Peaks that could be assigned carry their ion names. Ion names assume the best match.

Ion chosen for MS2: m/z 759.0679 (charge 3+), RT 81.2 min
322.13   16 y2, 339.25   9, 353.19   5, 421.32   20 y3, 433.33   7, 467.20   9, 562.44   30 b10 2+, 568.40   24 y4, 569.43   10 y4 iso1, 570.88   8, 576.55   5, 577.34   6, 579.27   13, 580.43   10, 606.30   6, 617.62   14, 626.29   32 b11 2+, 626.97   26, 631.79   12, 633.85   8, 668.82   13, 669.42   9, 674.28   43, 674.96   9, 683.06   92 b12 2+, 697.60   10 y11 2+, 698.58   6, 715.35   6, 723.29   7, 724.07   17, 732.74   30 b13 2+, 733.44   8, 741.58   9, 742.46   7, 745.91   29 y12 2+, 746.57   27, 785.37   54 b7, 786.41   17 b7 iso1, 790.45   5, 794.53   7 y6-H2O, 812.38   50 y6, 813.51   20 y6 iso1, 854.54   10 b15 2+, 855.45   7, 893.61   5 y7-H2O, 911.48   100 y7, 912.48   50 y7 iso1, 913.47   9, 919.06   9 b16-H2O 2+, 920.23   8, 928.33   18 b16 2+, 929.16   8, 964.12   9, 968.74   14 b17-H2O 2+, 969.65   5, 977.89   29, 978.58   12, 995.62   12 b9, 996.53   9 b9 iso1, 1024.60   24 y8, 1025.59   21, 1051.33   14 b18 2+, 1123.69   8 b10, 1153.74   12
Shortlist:
1. NTIHYGVPIQQIVDEFVFR 0.99
Chemical formula: C106H159N27O29; Monoisotopic mass: 2274.1797 Da; Error: +1.0 ppm; Bond coverage: 11 of 18; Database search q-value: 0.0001

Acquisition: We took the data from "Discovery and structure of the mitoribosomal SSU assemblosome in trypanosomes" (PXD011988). Biological source: Trypanosoma brucei brucei TREU927. Recorded for this sample: strain: TREU927; material: affinity-purified mitoribosomal small subunit assembly intermediate. Protease used: trypsin. Tandem mass spectra were obtained on LTQ Orbitrap Elite. Fragments were measured at unit resolution, so match them within 0.5 m/z.